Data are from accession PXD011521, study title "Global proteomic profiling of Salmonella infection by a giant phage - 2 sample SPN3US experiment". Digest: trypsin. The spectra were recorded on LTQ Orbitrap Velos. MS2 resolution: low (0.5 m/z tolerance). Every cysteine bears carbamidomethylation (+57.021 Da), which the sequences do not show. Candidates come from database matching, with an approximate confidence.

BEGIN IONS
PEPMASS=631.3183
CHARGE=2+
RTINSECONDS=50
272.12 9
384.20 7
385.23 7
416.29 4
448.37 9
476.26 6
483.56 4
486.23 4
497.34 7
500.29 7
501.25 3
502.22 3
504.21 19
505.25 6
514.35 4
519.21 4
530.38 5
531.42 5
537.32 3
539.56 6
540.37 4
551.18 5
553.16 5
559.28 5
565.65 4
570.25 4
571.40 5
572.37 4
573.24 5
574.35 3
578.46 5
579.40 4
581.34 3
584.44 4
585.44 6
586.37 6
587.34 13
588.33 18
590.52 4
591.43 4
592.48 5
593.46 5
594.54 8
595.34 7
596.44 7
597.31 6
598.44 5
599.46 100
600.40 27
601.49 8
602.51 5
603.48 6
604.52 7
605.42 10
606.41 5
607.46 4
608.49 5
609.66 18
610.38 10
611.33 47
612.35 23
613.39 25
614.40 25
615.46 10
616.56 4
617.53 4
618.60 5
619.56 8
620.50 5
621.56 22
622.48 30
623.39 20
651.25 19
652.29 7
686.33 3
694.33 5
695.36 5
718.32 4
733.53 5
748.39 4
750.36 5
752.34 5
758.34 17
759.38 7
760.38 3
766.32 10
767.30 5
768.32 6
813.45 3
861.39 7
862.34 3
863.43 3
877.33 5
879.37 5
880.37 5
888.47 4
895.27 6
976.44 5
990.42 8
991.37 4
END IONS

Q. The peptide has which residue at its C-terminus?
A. Arginine, i.e. R.

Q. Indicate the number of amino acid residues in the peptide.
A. 11 residues.

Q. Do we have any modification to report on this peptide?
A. Modified: yes (cyclisation to pyroglutamate on the N-terminus and oxidation on M6).

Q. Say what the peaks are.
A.
| m/z | ion |
|---|---|
| 272.12 | y2 |
| 385.23 | y3 |
| 514.35 | y4 |
| 611.33 | y5 |
| 758.34 | y6 |
| 448.37 | y7^2+ |
| 504.21 | b5 |
| 651.25 | b6 |
| 748.39 | b7 |
| 990.42 | b9 |
| 486.23 | b5-18 |
| 622.48 | p-18^2+ |
| 505.25 | b5 isotope |
| 612.35 | y5 isotope |
| 652.29 | b6 isotope |
| 759.38 | y6 isotope |
| 991.37 | b9 isotope |

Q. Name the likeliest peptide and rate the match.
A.
* [Gln->pyro-Glu]-QLAAHM[Oxidation]PEIPR | 0.99